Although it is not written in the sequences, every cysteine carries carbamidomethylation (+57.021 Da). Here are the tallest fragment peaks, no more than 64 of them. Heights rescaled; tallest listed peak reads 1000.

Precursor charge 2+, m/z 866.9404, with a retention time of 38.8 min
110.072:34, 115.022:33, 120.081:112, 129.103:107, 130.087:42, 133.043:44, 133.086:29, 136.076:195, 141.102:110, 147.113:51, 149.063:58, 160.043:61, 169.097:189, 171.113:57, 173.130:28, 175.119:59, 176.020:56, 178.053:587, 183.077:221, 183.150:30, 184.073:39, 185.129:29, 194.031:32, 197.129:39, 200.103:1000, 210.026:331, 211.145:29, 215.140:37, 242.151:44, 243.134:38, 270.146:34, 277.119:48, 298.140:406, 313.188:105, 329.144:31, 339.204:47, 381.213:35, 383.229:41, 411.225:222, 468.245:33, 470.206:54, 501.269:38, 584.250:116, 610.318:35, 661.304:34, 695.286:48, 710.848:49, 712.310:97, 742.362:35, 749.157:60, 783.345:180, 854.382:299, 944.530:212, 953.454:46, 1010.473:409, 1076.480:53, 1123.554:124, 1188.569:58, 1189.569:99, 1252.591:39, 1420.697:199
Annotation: 129.10 y1-H2O, 130.09 y1-NH3, 133.04 immonium C(cam), 136.08 immonium Y, 141.10 int. PA-CO, 147.11 y1, 169.10 int. PA, 171.11 int. IG, 183.08 b2-NH3, 183.15 int. LP-CO, 200.10 b2, 211.15 int. LP, 215.14 int. EI-CO, 242.15 int. QL, 243.13 int. EI, 298.14 int. PAE, 313.19 b3, 339.20 int. QLP, 411.23 int. LPAE, 468.25 int. PAEIG, 470.21 y3, 584.25 y4, 610.32 b6, 695.29 y5-NH3, 710.85 y13++, 712.31 y5, 783.35 y6, 854.38 y7, 953.45 y8, 1010.47 y9, 1123.55 y10, 1252.59 y11, 1420.70 y13
Possible sequences:
- AQLPAEIGVAAQNCYK - secure, 99%
Mods: only the fixed ones | Formula: C75H121N21O24S | Error: +2.8 ppm | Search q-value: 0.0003 | Precursor neutral mass: 1731.866 Da

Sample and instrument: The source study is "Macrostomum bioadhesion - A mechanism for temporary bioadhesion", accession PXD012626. In terms of species, the sample is from Macrostomum lignano. The sample: strain: DV1; material: tail tissue; extract: deglycosylated. Proteolysis: trypsin. Instrument: Q Exactive (fragmentation by HCD).